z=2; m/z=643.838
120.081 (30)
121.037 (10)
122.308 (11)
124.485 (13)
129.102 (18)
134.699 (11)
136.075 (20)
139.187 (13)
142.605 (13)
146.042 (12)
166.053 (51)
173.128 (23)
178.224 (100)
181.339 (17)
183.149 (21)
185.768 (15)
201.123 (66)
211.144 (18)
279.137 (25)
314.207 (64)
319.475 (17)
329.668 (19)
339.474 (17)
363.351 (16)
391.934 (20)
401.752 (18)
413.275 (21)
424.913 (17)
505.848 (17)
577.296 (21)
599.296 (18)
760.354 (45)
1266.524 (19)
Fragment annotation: 166.053 (y1 +M(+15.99)), 279.137 (y2 +L), 760.354 (y7), 201.123 (b2 +SL), 314.207 (b3 +L), 413.275 (b4 +V), 173.128 (a2)
Candidate sequences: {"SLLVNPEGPTLM(+15.99)": "almost certain"}
Molecular formula: C56H95N13O19S
Intensity explained: 36%
Backbone bonds with an ion: 6 of 11
Source protein: Fatty acid synthase (FASN, P49327)
Residues: 2221-2232
Organism: Homo sapiens
Neutral mass: 1285.661 Da
Stretches of unproven order: S1-L2, P6-T10

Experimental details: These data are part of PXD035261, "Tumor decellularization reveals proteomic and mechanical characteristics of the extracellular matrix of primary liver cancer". Organism(s): Homo sapiens. Proteins were cut into peptides with trypsin. Data were collected with HCD fragmentation on Orbitrap Fusion Lumos.